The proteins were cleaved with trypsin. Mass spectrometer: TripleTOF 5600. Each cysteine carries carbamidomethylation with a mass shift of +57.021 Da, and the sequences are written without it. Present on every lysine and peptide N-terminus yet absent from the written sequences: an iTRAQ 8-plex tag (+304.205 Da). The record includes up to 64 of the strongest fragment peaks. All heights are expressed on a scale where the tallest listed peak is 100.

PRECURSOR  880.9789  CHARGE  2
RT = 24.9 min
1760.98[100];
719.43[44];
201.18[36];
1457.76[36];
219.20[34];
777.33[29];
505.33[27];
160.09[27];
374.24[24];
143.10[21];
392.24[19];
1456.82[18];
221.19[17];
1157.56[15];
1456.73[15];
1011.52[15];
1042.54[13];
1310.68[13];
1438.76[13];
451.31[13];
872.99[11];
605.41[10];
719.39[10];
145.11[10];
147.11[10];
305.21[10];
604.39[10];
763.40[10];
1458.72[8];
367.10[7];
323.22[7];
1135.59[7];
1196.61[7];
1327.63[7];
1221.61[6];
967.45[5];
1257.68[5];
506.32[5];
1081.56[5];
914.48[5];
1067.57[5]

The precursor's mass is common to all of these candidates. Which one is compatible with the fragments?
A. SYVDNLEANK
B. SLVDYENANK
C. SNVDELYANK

Option B. Matched b and y ions by option: 4 for A, 10 for B and 4 for C.

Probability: 99%
Peak labels:
b1+	392.24
y1+	451.31
b2+	505.33
b3+	604.39
b4+	719.43
b6+	1011.52
y6+	1042.54
y7+	1157.56
b8+	1196.61
b9+	1310.68